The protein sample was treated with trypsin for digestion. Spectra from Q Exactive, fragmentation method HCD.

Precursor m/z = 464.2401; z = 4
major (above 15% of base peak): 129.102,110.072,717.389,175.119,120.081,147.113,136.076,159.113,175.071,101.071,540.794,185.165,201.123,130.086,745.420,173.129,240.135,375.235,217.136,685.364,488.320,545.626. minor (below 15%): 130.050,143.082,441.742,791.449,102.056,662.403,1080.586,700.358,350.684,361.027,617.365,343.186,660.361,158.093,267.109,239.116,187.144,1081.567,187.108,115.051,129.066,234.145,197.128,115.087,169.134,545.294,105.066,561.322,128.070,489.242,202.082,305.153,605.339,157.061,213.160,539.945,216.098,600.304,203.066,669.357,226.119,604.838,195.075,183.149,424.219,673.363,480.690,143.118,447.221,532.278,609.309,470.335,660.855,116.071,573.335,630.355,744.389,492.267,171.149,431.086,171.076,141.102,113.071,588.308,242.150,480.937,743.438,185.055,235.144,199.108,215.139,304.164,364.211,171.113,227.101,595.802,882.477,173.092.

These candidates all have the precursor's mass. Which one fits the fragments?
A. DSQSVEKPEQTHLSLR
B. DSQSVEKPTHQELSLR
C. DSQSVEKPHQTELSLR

The answer is B. How many b and y ions does each candidate match? 9 for A, 13 for B and 10 for C.

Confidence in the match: 99%
Identified fragments: 101.07 = imm(Q), 102.06 = imm(E), 110.07 = imm(H), 158.09 = y1-NH3, 175.07 = a2, 175.12 = y1, 185.06 = b2-H2O, 203.07 = b2, 364.21 = y6-H2O++, 375.24 = y3, 441.74 = y7++, 488.32 = y4, 492.27 = y8++, 532.28 = y9-NH3++, 540.79 = y9++, 604.84 = y10++, 605.34 = y10++ M+1, 617.37 = y5, 660.36 = y11-H2O++, 660.86 = y11-NH3++, 669.36 = y11++, 745.42 = y6, 882.48 = y7, 1080.59 = y9